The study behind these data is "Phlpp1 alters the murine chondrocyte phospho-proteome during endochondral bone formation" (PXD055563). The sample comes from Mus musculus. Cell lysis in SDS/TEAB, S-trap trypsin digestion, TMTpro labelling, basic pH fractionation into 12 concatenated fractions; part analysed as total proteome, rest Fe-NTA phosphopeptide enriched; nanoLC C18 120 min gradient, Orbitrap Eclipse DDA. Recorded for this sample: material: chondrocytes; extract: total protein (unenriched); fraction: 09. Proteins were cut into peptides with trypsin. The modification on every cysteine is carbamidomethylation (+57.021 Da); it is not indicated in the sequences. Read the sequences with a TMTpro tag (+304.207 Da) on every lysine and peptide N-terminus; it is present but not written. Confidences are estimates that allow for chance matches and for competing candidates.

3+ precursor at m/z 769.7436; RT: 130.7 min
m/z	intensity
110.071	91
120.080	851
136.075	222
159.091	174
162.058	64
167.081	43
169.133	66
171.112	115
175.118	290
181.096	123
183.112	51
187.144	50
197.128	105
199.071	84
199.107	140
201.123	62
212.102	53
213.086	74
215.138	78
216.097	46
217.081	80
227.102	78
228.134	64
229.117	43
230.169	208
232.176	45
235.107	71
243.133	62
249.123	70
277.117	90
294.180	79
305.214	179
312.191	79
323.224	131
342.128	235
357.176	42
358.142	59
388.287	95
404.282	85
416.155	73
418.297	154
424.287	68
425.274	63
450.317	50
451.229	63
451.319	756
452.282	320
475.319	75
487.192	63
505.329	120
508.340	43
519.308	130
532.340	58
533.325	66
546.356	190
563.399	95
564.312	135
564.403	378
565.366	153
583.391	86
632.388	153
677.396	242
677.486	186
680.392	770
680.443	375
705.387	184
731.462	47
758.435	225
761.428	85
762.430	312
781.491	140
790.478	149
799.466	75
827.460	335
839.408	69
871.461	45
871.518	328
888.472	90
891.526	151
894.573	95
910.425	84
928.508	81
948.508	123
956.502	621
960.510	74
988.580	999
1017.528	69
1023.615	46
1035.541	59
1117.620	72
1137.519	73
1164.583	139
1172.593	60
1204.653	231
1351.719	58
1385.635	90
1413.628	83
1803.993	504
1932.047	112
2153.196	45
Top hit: FIDFEFSEPTIILFER
Est. probability: 99%
PTMs: only the fixed ones; Elemental formula: C105[13C]7H164N20[15N]2O30; Monoisotopic mass: 2306.2159 Da; Precursor error: -3.0 ppm; Explained intensity: 40%; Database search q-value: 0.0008; From protein: Crystallin beta-gamma domain containing 1 (Crybg1, A0A0G2JG52); Order taken from the database: F14-E15
Fragment annotation:
- F immonium, 120.080
- y1+, 175.118
- internal PTI-H2O, 294.180
- cleaved tag, 305.214
- internal PTI, 312.191
- a1+, 424.287
- internal PTII, 425.274
- y3+, 451.229
- b1+, 452.282
- y4+, 564.312
- b2+, 565.366
- y5+, 677.396
- b3+, 680.392
- y6+, 790.478
- a4+, 799.466
- b4+, 827.460
- y7+, 891.526
- a5+, 928.508
- b5+, 956.502
- y8+, 988.580
- y9+, 1117.620
- b7-H2O+, 1172.593
- y10+, 1204.653
- y11+, 1351.719